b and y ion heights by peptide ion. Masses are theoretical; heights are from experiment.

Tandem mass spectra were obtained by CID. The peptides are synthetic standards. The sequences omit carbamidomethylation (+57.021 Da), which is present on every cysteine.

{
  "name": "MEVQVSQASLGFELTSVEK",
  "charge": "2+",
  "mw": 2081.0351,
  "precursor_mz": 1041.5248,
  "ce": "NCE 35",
  "masses": [1009.520, 1209.636, 1280.673, 1495.764, 805.430, 952.499, 911.483, 1122.604, 873.413, 587.286, 960.445, 1073.530, 802.376, 563.304, 676.388, 462.256, 1130.551, 1277.620, 1408.732, 488.217, 360.159, 861.949, 1594.832, 1406.662, 976.005, 674.318, 1519.746, 748.386, 375.224, 1620.794, 640.840, 605.322, 1707.826, 1821.959, 505.264, 1806.894, 1722.891, 1935.937],
  "heights": [999, 416, 377, 316, 248, 240, 240, 237, 237, 191, 177, 155, 146, 136, 132, 128, 120, 116, 104, 98, 84, 83, 81, 57, 52, 48, 34, 33, 26, 23, 22, 20, 13, 11, 8, 3, 2, 2],
  "ion": ["y9", "y11", "y12", "y14", "y7", "y8", "y17++", "y10", "b8", "b5", "b9", "b10", "b7", "y5", "y6", "y4", "b11", "b12", "y13", "b4", "b3", "y16++", "y15", "b13", "y18++", "b6", "b14", "y14++", "y3", "b15", "y12++", "y11++", "b16", "y17", "y9++", "b17", "y16", "b18"]
}

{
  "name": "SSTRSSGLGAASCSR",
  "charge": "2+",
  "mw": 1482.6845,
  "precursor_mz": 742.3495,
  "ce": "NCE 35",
  "masses": [1052.479, 708.309, 965.447, 878.415, 975.485, 904.448, 580.251, 509.214, 432.220, 1062.517, 776.390, 651.288, 821.393, 655.294, 655.318, 1309.580, 1309.628, 833.411, 663.306, 606.284, 1222.548, 604.794, 519.252, 422.182, 698.833, 262.151, 488.246, 452.728, 531.762, 483.227, 417.209, 276.119, 411.200, 332.156, 1208.580, 1396.660],
  "heights": [999, 941, 594, 548, 442, 333, 305, 273, 267, 260, 253, 233, 220, 214, 214, 182, 182, 165, 127, 112, 112, 100, 89, 86, 84, 53, 40, 39, 30, 21, 12, 12, 10, 6, 6, 1],
  "ion": ["y11", "y7", "y10", "y9", "b11", "b10", "y5", "y4", "b4", "b12", "b8", "y6", "y8", "b14++", "y13++", "b14", "y13", "b9", "b7", "b6", "b13", "y12++", "b5", "y3", "y14++", "y2", "b11++", "b10++", "b12++", "y10++", "b9++", "b3", "y8++", "b7++", "y12", "y14"]
}

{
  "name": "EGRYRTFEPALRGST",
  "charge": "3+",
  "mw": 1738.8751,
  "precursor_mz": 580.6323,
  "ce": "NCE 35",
  "masses": [701.394, 568.778, 506.236, 604.296, 604.341, 351.201, 699.362, 763.385, 455.730, 533.304, 660.838, 331.672, 830.437, 977.505, 343.172, 415.722, 420.220, 382.196, 489.256, 1078.553, 539.780, 617.831, 767.400, 810.916, 267.156, 910.453, 805.924, 1039.496, 207.098, 777.413, 264.119, 187.071, 172.090, 1320.670, 1234.654, 1136.548, 1207.585],
  "heights": [999, 313, 259, 184, 184, 158, 139, 135, 131, 90, 87, 80, 61, 47, 42, 35, 34, 32, 30, 27, 26, 20, 19, 15, 8, 5, 4, 4, 4, 4, 3, 2, 1, 1, 1, 1, 1],
  "ion": ["y7", "b9++", "b4", "b10++", "y6", "y7++", "y12++", "b6", "b7++", "y5", "b11++", "b5++", "y8", "y9", "b3", "y8++", "y4", "b6++", "y9++", "y10", "y10++", "y11++", "b13++", "b14++", "y5++", "b7", "y14++", "b8", "y2", "y13++", "y3", "b2", "b3++", "b11", "y11", "b9", "b10"]
}

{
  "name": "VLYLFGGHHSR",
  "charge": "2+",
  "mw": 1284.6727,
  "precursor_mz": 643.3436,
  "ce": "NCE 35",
  "masses": [537.267, 797.380, 650.312, 593.290, 593.809, 910.464, 376.223, 399.194, 399.210, 1073.528, 455.736, 887.477, 1024.536, 213.160, 536.269, 262.151, 489.307, 1111.568, 636.376, 693.397, 750.419, 556.288, 444.242, 325.660, 1186.612, 297.149, 512.772],
  "heights": [999, 980, 596, 326, 326, 297, 276, 266, 266, 237, 176, 141, 140, 133, 111, 89, 83, 56, 52, 33, 27, 25, 23, 16, 2, 2, 2],
  "ion": ["y9++", "y7", "y6", "y5", "y10++", "y8", "b3", "y7++", "y3", "y9", "y8++", "b8", "b9", "b2", "y4", "y2", "b4", "b10", "b5", "b6", "b7", "b10++", "b8++", "y6++", "y10", "y5++", "b9++"]
}

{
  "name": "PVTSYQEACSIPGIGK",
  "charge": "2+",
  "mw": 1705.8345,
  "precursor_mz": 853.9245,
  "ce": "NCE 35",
  "masses": [471.293, 1236.557, 1503.715, 1159.578, 1031.519, 902.476, 831.439, 671.409, 805.373, 805.398, 1123.472, 1510.721, 1036.440, 1409.673, 676.330, 876.410, 584.377, 1322.641, 374.240, 755.864, 548.271, 317.218, 1560.736, 298.176, 1333.609, 1390.631, 385.208, 580.292, 416.223, 705.340, 1609.789, 451.742, 661.824],
  "heights": [999, 414, 184, 144, 136, 132, 132, 90, 84, 84, 79, 77, 75, 71, 64, 56, 49, 49, 33, 31, 21, 18, 18, 16, 16, 15, 10, 3, 2, 2, 2, 1, 1],
  "ion": ["y5", "b11", "b14", "y11", "y10", "y9", "y8", "y7", "b7", "y15++", "b10", "y14", "b9", "y13", "b6", "b8", "y6", "y12", "y4", "y14++", "b5", "y3", "b15", "b3", "b12", "b13", "b4", "y11++", "y8++", "y13++", "y15", "y9++", "y12++"]
}

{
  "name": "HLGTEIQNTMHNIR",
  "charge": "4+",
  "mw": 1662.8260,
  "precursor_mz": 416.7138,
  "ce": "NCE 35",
  "masses": [507.251, 538.262, 443.222, 376.198, 563.793, 326.177, 539.305, 338.503, 409.219, 175.119, 390.206, 288.203, 651.346, 386.200, 269.635, 335.676, 402.246, 270.156, 497.245, 497.751, 251.150, 308.172, 509.596, 421.536, 205.113, 628.314, 447.227, 295.817, 452.894, 670.345, 779.405, 224.120, 771.393, 745.364, 707.349, 885.436, 1126.579],
  "heights": [999, 414, 282, 243, 210, 154, 119, 107, 64, 58, 52, 48, 41, 29, 24, 23, 21, 18, 15, 15, 13, 11, 9, 9, 8, 7, 7, 7, 4, 4, 2, 1, 1, 1, 1, 1, 1],
  "ion": ["y8++", "b5", "y7++", "y9+++", "y9++", "b6++", "y4", "y8+++", "b4", "y1", "b7++", "y2", "b6", "y6++", "b5++", "y5++", "y3", "y4++", "b13+++", "b9++", "b2", "b3", "y13+++", "b11+++", "b4++", "y10++", "b8++", "y7+++", "y11+++", "y5", "b7", "y5+++", "y6", "b13++", "y12++", "y7", "y9"]
}

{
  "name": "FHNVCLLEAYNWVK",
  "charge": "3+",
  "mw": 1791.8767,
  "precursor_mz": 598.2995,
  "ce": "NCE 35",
  "masses": [823.893, 542.766, 709.367, 909.446, 780.404, 507.247, 442.726, 771.361, 546.303, 884.445, 511.769, 386.184, 624.298, 681.319, 774.359, 432.261, 455.227, 1022.531, 390.706, 658.277, 1013.487, 246.181, 355.187, 1084.524, 648.326, 329.642, 285.135, 754.882, 399.178, 1135.615, 1361.631, 200.092, 1247.588, 1547.710, 273.655],
  "heights": [999, 894, 833, 823, 732, 551, 534, 362, 258, 211, 197, 182, 176, 154, 106, 98, 75, 74, 66, 59, 56, 56, 28, 26, 20, 16, 15, 14, 7, 6, 4, 2, 1, 1, 1],
  "ion": ["b13++", "b9++", "y5", "y7", "y6", "b8++", "b7++", "b6", "y4", "b7", "y8++", "b6++", "b10++", "b11++", "b12++", "y3", "y7++", "y8", "y6++", "b5", "b8", "y2", "y5++", "b9", "y10++", "b5++", "b2", "y12++", "b3", "y9", "b11", "b3++", "b10", "b12", "y4++"]
}

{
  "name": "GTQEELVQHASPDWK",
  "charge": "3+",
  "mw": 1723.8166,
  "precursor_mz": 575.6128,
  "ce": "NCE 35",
  "masses": [719.852, 783.881, 534.267, 590.783, 590.809, 333.192, 545.220, 545.272, 757.373, 547.267, 511.749, 448.219, 658.304, 696.823, 484.733, 420.704, 416.178, 632.304, 703.341, 834.405, 1180.559, 1180.611, 840.400, 287.135, 352.174, 789.863, 885.431, 273.140, 1022.490, 639.310, 1093.527, 167.100, 968.458],
  "heights": [999, 777, 564, 437, 437, 400, 298, 298, 168, 162, 155, 129, 128, 124, 92, 92, 68, 61, 54, 44, 38, 38, 32, 31, 26, 23, 21, 20, 20, 11, 4, 1, 1],
  "ion": ["y12++", "y13++", "y9++", "b11++", "y10++", "y2", "b5", "y4", "b7", "b10++", "b9++", "y3", "b6", "b13++", "y8++", "y7++", "b4", "y5", "y6", "y14++", "b11", "y10", "y7", "b3", "y6++", "b14++", "b8", "y4++", "b9", "b12++", "b10", "y2++", "y8"]
}

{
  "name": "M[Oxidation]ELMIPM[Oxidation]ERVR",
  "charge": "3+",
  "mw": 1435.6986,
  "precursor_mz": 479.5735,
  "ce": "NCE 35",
  "masses": [458.755, 580.818, 402.213, 524.276, 645.339, 731.347, 390.169, 277.085, 521.210, 634.294, 175.119, 215.648, 803.419, 631.801, 559.331, 274.187, 706.366, 1047.544, 280.169, 1007.425, 878.382],
  "heights": [999, 251, 160, 127, 47, 38, 26, 25, 22, 19, 11, 9, 9, 8, 7, 4, 1, 1, 1, 1, 1],
  "ion": ["y7++", "y9++", "y6++", "y8++", "y10++", "b6", "b3", "b2", "b4", "b5", "y1", "y3++", "y6", "b10++", "y4", "y2", "y5", "y8", "y4++", "b8", "b7"]
}

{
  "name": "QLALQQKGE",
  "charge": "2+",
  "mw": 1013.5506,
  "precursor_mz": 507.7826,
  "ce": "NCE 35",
  "masses": [589.294, 461.235, 773.415, 702.378, 333.177, 387.211, 242.150, 313.187, 426.271, 351.693, 434.256, 205.082, 554.330, 810.483, 682.388, 295.151, 867.505, 405.745, 148.060, 886.499, 231.121],
  "heights": [999, 934, 679, 425, 370, 332, 307, 249, 219, 215, 198, 198, 177, 106, 71, 59, 45, 39, 30, 29, 3],
  "ion": ["y5", "y4", "y7", "y6", "y3", "y7++", "b2", "b3", "b4", "y6++", "b8++", "y2", "b5", "b7", "b6", "y5++", "b8", "b7++", "y1", "y8", "y4++"]
}

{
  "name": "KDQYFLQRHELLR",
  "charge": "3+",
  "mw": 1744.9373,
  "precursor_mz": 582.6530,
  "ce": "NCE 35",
  "masses": [809.428, 751.915, 687.886, 606.354, 540.285, 532.820, 786.420, 673.336, 401.287, 667.389, 729.878, 476.278, 288.203, 530.330, 412.248, 175.119, 244.129, 795.404, 608.815, 823.490, 535.251, 682.320, 923.462, 462.235, 334.198, 951.548, 372.188, 398.205, 268.129, 1079.563, 201.147, 1064.632, 1216.622, 1345.665],
  "heights": [999, 468, 163, 100, 74, 62, 49, 41, 38, 33, 28, 28, 24, 22, 20, 18, 16, 15, 15, 10, 10, 8, 8, 7, 7, 6, 5, 3, 3, 3, 2, 1, 1, 1],
  "ion": ["y12++", "y11++", "y10++", "y9++", "b8++", "y8++", "b12++", "b10++", "y3", "y5", "b11++", "y7++", "y2", "y4", "y6++", "y1", "b2", "b6", "b9++", "y6", "b4", "b5", "b7", "b7++", "y5++", "y7", "b3", "b6++", "b4++", "b8", "y3++", "y8", "b9", "b10"]
}

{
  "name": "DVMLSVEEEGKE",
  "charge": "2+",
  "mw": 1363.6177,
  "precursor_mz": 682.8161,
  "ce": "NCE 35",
  "masses": [1217.572, 906.405, 609.290, 575.768, 720.305, 591.262, 1019.489, 459.227, 346.143, 1032.455, 774.370, 645.328, 819.373, 1150.530, 1089.477, 333.177, 546.259, 462.219, 903.413, 625.303, 276.155, 215.103, 510.248, 453.706, 410.190, 1249.598],
  "heights": [999, 953, 779, 593, 429, 372, 361, 346, 346, 319, 313, 301, 292, 286, 247, 214, 206, 204, 194, 133, 99, 95, 22, 14, 10, 2],
  "ion": ["b11", "y8", "b11++", "y10++", "y6", "y5", "y9", "b4", "b3", "b9", "b7", "b6", "y7", "y10", "b10", "y3", "b5", "y4", "b8", "y11++", "y2", "b2", "y9++", "y8++", "y7++", "y11"]
}

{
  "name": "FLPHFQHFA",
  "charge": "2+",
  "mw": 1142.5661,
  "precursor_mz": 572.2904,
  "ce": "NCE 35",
  "masses": [442.214, 527.767, 883.421, 454.232, 261.160, 649.309, 907.457, 237.123, 374.182, 498.756, 393.688, 786.368, 495.271, 770.398, 502.241, 642.340, 358.213, 325.158, 996.505, 1054.526, 248.139, 385.703],
  "heights": [999, 238, 235, 63, 50, 49, 43, 28, 27, 24, 23, 19, 19, 19, 11, 11, 2, 1, 1, 1, 1, 1],
  "ion": ["y7++", "b8++", "y7", "b7++", "b2", "y5", "b7", "y2", "y3", "y8++", "y6++", "y6", "b4", "b6", "y4", "b5", "b3", "y5++", "y8", "b8", "b4++", "b6++"]
}

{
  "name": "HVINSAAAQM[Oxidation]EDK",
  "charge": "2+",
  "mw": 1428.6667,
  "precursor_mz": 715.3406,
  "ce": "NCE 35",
  "masses": [1193.547, 1080.463, 237.135, 808.351, 966.420, 879.388, 737.313, 693.368, 666.276, 622.331, 764.405, 1292.615, 892.464, 538.218, 1283.568, 350.219, 464.262, 1168.542, 551.294, 1039.499, 262.140, 520.253, 391.182, 646.811, 642.288, 347.188, 440.197, 597.277, 540.735, 311.669, 382.706, 369.160, 483.713],
  "heights": [999, 336, 283, 184, 155, 147, 142, 136, 98, 92, 92, 91, 80, 78, 74, 73, 64, 52, 49, 29, 27, 17, 15, 9, 4, 3, 2, 2, 1, 1, 1, 1, 1],
  "ion": ["y11", "y10", "b2", "y7", "y9", "y8", "y6", "b7", "y5", "b6", "b8", "y12", "b9", "y4", "b12", "b3", "b4", "b11", "b5", "b10", "y2", "b10++", "y3", "y12++", "b12++", "b7++", "y8++", "y11++", "y10++", "b6++", "b8++", "y6++", "y9++"]
}